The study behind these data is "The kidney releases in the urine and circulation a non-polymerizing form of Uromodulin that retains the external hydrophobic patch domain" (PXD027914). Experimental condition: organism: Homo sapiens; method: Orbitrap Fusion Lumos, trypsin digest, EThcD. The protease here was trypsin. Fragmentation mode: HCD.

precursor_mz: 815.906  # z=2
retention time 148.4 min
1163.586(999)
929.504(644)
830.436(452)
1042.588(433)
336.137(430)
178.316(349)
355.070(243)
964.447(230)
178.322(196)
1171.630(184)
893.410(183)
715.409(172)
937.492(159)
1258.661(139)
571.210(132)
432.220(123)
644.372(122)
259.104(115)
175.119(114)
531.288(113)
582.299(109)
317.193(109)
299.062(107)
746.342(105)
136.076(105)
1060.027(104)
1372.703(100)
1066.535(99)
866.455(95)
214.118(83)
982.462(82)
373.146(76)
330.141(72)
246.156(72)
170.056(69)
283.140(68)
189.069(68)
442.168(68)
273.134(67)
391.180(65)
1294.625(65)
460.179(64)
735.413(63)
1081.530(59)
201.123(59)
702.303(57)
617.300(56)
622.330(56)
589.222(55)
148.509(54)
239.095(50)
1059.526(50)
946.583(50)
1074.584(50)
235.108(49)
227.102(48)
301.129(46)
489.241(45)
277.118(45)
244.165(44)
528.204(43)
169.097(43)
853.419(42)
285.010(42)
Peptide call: [+43.0058]-SGANSEIVDALVDAAR 0.85
PTMs: carbamylation on the N-terminus
Theoretical neutral mass: 1629.7958 Da
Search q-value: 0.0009
Precursor neutral mass: 1629.797 Da
Peak identities:
b2-18	170.056
y1	175.119
y2	246.156
b3	259.104
y3	317.193
internal-GANS	330.141
b4	373.146
y4	432.220
b5-18	442.168
b5	460.179
y5	531.288
b6-18	571.210
b6	589.222
y6	644.372
b7	702.303
y7	715.409
y8	830.436
y9	929.504
y10	1042.588
y11	1171.630
y12	1258.661
y13	1372.703